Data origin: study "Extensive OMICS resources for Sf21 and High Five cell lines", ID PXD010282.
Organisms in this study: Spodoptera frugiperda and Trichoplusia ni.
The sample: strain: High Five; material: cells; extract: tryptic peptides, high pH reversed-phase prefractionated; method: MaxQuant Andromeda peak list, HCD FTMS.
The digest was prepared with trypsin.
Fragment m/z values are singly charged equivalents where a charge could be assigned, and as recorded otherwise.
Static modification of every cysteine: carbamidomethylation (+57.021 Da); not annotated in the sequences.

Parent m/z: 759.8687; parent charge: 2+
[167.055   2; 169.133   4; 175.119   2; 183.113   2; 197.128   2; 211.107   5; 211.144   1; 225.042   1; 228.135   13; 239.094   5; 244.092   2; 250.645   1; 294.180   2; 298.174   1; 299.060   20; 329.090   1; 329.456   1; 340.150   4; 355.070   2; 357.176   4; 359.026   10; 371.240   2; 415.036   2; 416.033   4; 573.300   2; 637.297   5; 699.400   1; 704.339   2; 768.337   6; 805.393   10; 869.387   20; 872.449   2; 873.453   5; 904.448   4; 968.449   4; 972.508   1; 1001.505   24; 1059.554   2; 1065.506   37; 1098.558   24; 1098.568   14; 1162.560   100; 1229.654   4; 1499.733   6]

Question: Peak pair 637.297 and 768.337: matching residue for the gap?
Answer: The residue matching the gap of 131.040 is methionine (M), residue mass 131.040.

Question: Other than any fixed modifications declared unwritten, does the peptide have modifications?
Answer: Yep: oxidation on M11.

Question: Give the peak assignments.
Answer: 169.13 -> int(PV-CO), 175.12 -> y1, 197.13 -> int(PV), 211.11 -> b2-NH3, 228.14 -> b2, 244.09 -> int(NE), 294.18 -> int(PPV), 298.17 -> int(PVT), 340.15 -> b3-NH3, 357.18 -> b3, 371.24 -> y3-CH4SO, 573.30 -> y5-CH4SO, 637.30 -> y5, 704.34 -> y6-CH4SO, 768.34 -> y6, 869.39 -> y7, 968.45 -> y8, 1001.51 -> y9-CH4SO, 1065.51 -> y9, 1098.56 -> y10-CH4SO, 1162.56 -> y10

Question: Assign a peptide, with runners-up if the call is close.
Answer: LNEPPVTMSDM[Oxidation]LR
Assignment confidence: 98%

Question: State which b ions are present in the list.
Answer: b2 and b3.

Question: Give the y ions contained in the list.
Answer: y1, y5, y6, y7, y8, y9 and y10.

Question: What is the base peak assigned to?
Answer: The annotation at m/z 1162.560 is y10, which stands for the last 10 residues (PPVTMSDMLR), charge 1+.